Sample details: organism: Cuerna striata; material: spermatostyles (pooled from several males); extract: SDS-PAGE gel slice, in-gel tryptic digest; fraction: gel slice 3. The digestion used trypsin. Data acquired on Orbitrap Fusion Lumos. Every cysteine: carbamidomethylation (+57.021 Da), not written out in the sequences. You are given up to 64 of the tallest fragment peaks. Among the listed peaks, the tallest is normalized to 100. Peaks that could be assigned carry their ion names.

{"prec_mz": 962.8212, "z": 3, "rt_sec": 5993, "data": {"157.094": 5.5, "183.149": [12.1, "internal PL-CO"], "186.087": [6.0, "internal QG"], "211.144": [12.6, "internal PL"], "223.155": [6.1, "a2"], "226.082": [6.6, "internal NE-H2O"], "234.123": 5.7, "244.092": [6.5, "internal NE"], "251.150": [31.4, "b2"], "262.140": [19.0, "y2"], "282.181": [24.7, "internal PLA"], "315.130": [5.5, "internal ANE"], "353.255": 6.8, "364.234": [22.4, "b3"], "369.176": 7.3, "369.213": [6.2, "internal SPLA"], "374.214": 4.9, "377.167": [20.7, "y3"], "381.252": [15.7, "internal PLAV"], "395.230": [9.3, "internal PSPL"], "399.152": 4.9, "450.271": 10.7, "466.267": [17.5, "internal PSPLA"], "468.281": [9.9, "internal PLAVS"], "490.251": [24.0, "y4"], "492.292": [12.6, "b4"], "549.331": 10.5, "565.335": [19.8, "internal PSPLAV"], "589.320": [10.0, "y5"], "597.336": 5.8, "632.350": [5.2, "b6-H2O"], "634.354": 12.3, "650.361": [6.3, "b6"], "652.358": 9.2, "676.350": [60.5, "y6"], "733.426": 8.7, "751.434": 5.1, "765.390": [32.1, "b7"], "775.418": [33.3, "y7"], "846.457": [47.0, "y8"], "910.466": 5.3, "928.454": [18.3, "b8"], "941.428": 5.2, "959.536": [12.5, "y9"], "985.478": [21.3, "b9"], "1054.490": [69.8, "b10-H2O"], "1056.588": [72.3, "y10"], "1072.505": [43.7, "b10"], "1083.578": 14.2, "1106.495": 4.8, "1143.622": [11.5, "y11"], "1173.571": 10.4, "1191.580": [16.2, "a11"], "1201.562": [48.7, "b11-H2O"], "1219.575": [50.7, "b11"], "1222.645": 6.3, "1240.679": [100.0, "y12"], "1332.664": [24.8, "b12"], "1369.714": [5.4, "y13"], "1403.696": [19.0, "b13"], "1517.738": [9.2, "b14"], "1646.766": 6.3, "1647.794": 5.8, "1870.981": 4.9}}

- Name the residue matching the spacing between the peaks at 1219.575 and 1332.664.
  Subtraction gives 113.089, which matches the residue mass of leucine or isoleucine (L/I) (113.084).

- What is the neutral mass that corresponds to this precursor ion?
  It is 2885.442 Da, since (m/z − 1.00728) × 3 gives that value.

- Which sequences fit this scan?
    LHLQGTDYGSFLANEPSPLAVSVIDDK	confident

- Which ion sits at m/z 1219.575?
  m/z 1219.575 is due to b11, that is, the first 11 residues (LHLQGTDYGSF), charge 1+.

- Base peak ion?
  The ion y12 accounts for m/z 1240.679: the last 12 residues (PSPLAVSVIDDK), charge 1+.

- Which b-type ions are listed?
  b2, b3, b4, b6, b7, b8, b9, b10, b11, b12, b13 and b14.